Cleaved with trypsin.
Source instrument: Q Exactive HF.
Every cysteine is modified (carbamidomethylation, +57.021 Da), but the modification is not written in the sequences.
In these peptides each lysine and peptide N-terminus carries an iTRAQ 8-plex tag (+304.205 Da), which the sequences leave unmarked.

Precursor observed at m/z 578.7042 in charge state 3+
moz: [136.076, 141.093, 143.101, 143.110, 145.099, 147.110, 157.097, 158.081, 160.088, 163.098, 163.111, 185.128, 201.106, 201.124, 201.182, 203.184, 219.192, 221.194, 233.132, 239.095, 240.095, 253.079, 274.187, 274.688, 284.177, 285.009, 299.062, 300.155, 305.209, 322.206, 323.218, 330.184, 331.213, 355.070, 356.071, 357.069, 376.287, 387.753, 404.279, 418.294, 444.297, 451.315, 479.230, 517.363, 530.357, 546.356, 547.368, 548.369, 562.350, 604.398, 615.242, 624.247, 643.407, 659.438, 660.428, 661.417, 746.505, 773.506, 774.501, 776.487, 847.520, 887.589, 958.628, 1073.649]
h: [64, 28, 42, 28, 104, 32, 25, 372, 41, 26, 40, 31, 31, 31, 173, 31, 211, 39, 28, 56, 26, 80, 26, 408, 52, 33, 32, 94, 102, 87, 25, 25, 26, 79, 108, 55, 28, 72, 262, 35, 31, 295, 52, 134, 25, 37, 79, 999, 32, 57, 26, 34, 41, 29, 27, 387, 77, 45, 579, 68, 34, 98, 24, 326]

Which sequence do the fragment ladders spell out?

The precursor at m/z 578.7042, charge 3+, has a neutral mass of 1733.091 Da.

y series, C-terminal residue first, counted from water plus a proton (19.018):
y1 451.315: +432.297 = K(+304.21)
y2 548.369: +97.054 = P
y4 776.487: +228.118 = possibly D + L/I, or E + V (order not shown)
y5 847.520: +71.033 = A
The whole peptide (MH+) lies 886.58 above the last y ion, matching residues not identified by this step

b series from the N-terminal end, starting value H+ (1.007):
b1 404.279: +403.272 = V with the terminal +304.21
b2 517.363: +113.084 = L/I
b3 604.398: +87.035 = S
b4 661.417: +57.019 = G
b5 774.501: +113.084 = L/I
b6 887.589: +113.088 = L/I
b7 958.628: +71.039 = A
b8 1073.649: +115.021 = D
Spacing between the final b ion and MH+ minus water: 642.44 = residues not identified by this step

Joining the ladders at b 1073.649 and y 548.369: 113.09 = L/I

VLSGLIADIPK, calculated mass 1733.091 Da, is the peptide that was matched. Telling L from I takes more than these masses.

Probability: 99%
Interpreted peaks: 451.315 [y1] | 548.369 [y2] | 274.688 [y2^2] | 776.487 [y4] | 847.520 [y5] | 404.279 [b1] | 517.363 [b2] | 604.398 [b3] | 661.417 [b4] | 774.501 [b5] | 887.589 [b6] | 958.628 [b7] | 1073.649 [b8] | 530.357 [y2-H2O] | 643.407 [b4-H2O] | 376.287 [a1] | 746.505 [a5] | 185.128 [internal IA] | 201.124 [internal LS] | 300.155 [internal IAD]